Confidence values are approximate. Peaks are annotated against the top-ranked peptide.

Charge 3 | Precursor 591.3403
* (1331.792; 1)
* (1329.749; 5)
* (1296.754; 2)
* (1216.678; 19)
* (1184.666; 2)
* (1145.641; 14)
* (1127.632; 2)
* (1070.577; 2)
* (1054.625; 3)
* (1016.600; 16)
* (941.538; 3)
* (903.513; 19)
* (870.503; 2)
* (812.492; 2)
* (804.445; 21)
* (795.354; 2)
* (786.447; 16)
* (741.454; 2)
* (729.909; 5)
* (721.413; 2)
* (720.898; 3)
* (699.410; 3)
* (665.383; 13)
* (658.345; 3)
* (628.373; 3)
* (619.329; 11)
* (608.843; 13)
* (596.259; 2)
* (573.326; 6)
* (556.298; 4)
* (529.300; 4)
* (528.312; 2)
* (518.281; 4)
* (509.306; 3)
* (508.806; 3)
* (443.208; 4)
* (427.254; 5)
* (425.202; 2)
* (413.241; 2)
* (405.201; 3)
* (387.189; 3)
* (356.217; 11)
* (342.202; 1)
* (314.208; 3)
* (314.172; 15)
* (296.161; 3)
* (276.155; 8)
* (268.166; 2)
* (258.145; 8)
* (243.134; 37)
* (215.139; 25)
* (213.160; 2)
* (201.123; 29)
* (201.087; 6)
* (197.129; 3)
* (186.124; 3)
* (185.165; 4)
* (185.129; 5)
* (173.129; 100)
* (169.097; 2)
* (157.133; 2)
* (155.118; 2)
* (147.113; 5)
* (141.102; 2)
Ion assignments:
147.11 → y1
276.16 → y2
405.20 → y3
518.28 → y4
619.33 → y5
804.45 → y6
903.51 → y7
1016.60 → y8
508.81 → y8²⁺
1145.64 → y9
573.33 → y9²⁺
1216.68 → y10
608.84 → y10²⁺
665.38 → y11²⁺
729.91 → y12²⁺
786.45 → y13²⁺
201.12 → b2
314.21 → b3
258.15 → y2-H2O
387.19 → y3-H2O
1127.63 → y9-H2O
720.90 → y12-H2O²⁺
173.13 → a2
157.13 → int(IA-CO)
185.13 → int(IA)
185.17 → int(VL-CO)
197.13 → int(TL-H2O)
201.09 → int(AE)
213.16 → int(VL)
215.14 → int(TL)
243.13 → int(LE)
296.16 → int(EIA-H2O)
314.17 → int(EIA)
342.20 → int(VLE)
356.22 → int(LEI)
413.24 → int(AELV)
427.25 → int(LEIA)
529.30 → int(K[Carbamidomethyl]TLE)
509.31 → y8²⁺ M+1
Suggested sequence: TVLEIAELVK[Carbamidomethyl]TLEEK (75%)
Measured neutral mass: 1770.999 Da

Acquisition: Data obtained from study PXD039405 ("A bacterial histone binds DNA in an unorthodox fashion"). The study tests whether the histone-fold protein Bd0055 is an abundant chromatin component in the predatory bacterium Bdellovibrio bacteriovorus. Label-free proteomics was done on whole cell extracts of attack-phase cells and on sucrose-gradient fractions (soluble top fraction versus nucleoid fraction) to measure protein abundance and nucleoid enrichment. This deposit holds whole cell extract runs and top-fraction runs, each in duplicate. Sample details: organism: Bdellovibrio bacteriovorus; material: cells; extract: whole cell extract; method: Q Exactive, HCD, 120 min gradient. Peptides were generated by digestion with trypsin. MS/MS fragmentation: HCD.